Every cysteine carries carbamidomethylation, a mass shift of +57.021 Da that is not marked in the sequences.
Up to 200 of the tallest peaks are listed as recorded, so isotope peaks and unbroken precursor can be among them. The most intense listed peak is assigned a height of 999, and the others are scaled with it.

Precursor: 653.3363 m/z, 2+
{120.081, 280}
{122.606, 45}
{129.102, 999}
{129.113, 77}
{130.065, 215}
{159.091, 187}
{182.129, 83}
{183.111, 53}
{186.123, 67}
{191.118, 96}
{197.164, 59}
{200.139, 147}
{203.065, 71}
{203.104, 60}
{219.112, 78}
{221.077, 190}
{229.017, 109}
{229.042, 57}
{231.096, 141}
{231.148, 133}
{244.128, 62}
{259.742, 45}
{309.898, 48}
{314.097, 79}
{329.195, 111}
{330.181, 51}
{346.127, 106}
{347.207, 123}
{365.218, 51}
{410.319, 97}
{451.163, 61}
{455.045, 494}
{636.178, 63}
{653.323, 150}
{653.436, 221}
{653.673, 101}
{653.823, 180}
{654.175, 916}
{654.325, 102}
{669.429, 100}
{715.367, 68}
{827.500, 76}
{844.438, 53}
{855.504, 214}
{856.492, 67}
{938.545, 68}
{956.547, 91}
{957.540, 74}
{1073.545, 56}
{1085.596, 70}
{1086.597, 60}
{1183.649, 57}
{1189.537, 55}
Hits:
1. KIKDIAWTEDS - 90%
PTMs: none
Monoisotopic mass: 1304.6612 Da
Backbone bonds with an ion: 4 of 10
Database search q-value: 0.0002
What each peak is: imm. W (159.091); y(2)-H2O+ (203.065); y(2)+ (221.077); y(4)+ (451.163); b(6)+ (669.429); b(7)+ (855.504); b(8)-H2O+ (938.545); b(8)+ (956.547); b(9)+ (1085.596); b(9)+ M+1 (1086.597)

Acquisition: Taxon: Homo sapiens. Sample details: material: frontal cortex; clinical group: Alzheimer's disease. Digestion of the proteins employed Lys-N. Instrument: Orbitrap Eclipse, HCD.